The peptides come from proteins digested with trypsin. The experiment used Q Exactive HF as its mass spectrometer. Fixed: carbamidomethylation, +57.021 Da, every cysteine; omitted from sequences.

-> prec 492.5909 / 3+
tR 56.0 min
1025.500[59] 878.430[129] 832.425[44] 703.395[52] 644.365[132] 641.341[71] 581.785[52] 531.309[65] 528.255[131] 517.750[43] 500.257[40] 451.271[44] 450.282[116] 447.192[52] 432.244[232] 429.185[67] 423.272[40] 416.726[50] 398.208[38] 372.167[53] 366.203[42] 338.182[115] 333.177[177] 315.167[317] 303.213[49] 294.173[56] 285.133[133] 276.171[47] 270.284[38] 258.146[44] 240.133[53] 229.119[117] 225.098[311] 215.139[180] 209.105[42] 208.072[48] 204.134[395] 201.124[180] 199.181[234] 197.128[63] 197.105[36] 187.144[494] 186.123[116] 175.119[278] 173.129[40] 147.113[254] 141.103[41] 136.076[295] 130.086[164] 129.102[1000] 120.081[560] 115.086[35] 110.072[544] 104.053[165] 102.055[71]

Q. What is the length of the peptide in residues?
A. 13 residues.

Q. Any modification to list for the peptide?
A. No modification to report.

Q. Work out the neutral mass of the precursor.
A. Using (m/z − 1.00728) × 3, the mass is 1474.751 Da.

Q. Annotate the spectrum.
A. 102.06 [E immonium], 104.05 [M immonium], 110.07 [H immonium], 120.08 [F immonium], 129.10 [y1-H2O], 130.09 [y1-NH3], 147.11 [y1], 173.13 [int(LS-CO)], 186.12 [y2-H2O], 197.11 [int(SH-CO)], 199.18 [a2], 201.12 [int(LS)], 204.13 [y2], 225.10 [int(SH)], 229.12 [int(EV)], 285.13 [int(HF)], 315.17 [y3-H2O], 333.18 [y3], 338.18 [int(LSH)], 372.17 [int(SHF)], 423.27 [a4], 432.24 [y4], 447.19 [int(SMEV)], 451.27 [b4], 531.31 [y5], 581.79 [y10²⁺], 878.43 [y8], 1025.50 [y9]

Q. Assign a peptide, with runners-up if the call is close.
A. ILSHFSMEVVEGK
Estimated probability: 0.99